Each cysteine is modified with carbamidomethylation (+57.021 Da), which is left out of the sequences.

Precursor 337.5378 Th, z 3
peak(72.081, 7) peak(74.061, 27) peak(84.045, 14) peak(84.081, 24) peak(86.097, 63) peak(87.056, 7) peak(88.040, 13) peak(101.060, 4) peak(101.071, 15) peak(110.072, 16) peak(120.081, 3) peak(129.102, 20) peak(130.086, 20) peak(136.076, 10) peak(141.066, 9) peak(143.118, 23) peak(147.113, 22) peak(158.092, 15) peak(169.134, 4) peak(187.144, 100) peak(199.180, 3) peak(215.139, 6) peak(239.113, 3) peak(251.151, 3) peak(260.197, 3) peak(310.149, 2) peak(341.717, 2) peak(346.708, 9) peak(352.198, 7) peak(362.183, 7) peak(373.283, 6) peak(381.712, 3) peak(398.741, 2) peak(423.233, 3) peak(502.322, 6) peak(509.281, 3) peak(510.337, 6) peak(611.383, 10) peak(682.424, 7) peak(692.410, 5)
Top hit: TLNATHLIK (near certain, 99%)
Modifications: none | Chemical formula: C45H79N13O13 | Mass error: -0.5 ppm | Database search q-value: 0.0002 | Stretches of unproven order: T1-L2
Ion assignments:
peak(72.081, 7) [n/a] peak(74.061, 27) [y1++] peak(84.045, 14) [n/a] peak(84.081, 24) [imm K-NH3] peak(86.097, 63) [imm L/I] peak(87.056, 7) [imm N] peak(88.040, 13) [n/a] peak(101.060, 4) [n/a] peak(101.071, 15) [n/a] peak(110.072, 16) [imm H] peak(120.081, 3) [n/a] peak(129.102, 20) [y1-H2O] peak(130.086, 20) [y1-NH3] peak(136.076, 10) [n/a] peak(141.066, 9) [n/a] peak(143.118, 23) [n/a] peak(147.113, 22) [y1] peak(158.092, 15) [n/a] peak(169.134, 4) [n/a] peak(187.144, 100) [y3++] peak(199.180, 3) [n/a] peak(215.139, 6) [b2] peak(239.113, 3) [TH internal] peak(251.151, 3) [HL internal] peak(260.197, 3) [y2] peak(310.149, 2) [ATH internal] peak(341.717, 2) [y6++] peak(346.708, 9) [n/a] peak(352.198, 7) [THL internal] peak(362.183, 7) [n/a] peak(373.283, 6) [y3] peak(381.712, 3) [n/a] peak(398.741, 2) [y7++] peak(423.233, 3) [ATHL internal] peak(502.322, 6) [n/a] peak(509.281, 3) [n/a] peak(510.337, 6) [y4] peak(611.383, 10) [y5] peak(682.424, 7) [y6] peak(692.410, 5) [n/a]

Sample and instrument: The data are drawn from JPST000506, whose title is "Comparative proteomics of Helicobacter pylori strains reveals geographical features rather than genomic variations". Sample details: organism: Helicobacter pylori. The proteins were cleaved with trypsin.